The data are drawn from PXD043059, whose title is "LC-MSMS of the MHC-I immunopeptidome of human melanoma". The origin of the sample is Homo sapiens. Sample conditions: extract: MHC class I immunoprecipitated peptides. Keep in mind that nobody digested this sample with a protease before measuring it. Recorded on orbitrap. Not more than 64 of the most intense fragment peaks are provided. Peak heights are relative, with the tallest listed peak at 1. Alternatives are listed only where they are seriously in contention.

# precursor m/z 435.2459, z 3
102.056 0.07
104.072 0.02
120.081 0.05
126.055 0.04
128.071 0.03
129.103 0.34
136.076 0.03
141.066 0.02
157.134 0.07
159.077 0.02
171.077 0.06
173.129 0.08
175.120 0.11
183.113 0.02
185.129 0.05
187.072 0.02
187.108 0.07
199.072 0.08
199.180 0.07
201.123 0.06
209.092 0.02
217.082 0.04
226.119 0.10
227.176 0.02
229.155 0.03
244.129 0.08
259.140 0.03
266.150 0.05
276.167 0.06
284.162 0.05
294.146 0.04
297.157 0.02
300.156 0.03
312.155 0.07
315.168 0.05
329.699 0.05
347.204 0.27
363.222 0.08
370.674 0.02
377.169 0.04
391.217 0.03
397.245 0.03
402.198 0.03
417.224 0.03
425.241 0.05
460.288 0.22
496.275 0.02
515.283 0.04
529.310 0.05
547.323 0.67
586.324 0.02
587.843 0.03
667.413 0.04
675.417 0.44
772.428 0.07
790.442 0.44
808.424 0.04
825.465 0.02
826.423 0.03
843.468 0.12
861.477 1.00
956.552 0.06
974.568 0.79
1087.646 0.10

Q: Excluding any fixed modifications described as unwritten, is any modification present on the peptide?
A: No modification to report.

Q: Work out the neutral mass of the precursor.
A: M = (m/z − 1.00728) × 3 = 1302.716 Da.

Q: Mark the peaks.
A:
mz,ion
175.120,y1
276.167,y2
347.204,y3
460.288,y4
547.323,y5
675.417,y6
790.442,y7
861.477,y8
974.568,y9
1087.646,y10
363.222,y10 3+
587.843,y11 2+
217.082,b2
259.140,y2-NH3
529.310,y5-H2O
329.699,y6-NH3 2+
772.428,y7-H2O
843.468,y8-H2O
956.552,y9-H2O
199.072,b2-H2O
312.155,b3-H2O
425.241,b4-H2O
496.275,b5-H2O
826.423,b8-H2O
102.056,a1
157.134,LA-CO internal
159.077,AD-CO internal
173.129,SI-CO internal
183.113,SI-H2O internal
185.129,LA internal
187.072,AD internal
199.180,IL-CO internal
201.123,SI internal
227.176,IL internal
244.129,DK internal
300.156,LAD internal
315.168,ADK internal
402.198,ADKS internal

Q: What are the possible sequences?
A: ESILADKSLATR - very strong, 99%